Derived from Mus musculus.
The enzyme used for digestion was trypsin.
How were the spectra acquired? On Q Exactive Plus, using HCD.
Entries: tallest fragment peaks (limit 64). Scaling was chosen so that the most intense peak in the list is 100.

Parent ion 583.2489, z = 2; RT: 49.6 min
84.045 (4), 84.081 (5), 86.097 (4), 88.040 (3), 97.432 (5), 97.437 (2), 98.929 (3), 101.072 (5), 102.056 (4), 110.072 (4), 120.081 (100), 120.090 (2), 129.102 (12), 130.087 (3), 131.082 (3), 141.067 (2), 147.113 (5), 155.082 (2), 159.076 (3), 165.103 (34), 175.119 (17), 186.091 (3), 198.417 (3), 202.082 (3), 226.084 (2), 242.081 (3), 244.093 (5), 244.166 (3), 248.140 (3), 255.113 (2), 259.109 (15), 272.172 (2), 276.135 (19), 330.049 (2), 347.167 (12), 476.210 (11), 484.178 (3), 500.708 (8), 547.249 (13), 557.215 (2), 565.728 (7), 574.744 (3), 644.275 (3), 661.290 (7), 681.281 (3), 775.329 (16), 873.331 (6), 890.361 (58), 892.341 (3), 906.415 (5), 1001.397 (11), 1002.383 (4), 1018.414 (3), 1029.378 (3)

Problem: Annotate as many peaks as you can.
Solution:
y1 +R: 175.12
y3 +GD: 347.17
y4 +E: 476.21
y5 +A: 547.25
y6 +N: 661.29
y7 +N: 775.33
y8 +D: 890.36
y9 +Q: 1018.41
b2 +FQ: 276.14
y8-NH3: 873.33
y9-NH3: 1001.40
y9-H2O(2+): 500.71
b2-NH3: 259.11
a2: 248.14
int. QD: 244.09
Imm-E-H2O: 84.05
Imm-D: 88.04
Imm-Q: 101.07
Imm-E: 102.06
Imm-F: 120.08

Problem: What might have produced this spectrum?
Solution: FQDNNAEGDR
Est. probability: 99%

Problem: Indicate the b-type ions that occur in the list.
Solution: b2.

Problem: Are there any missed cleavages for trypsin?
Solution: It has none.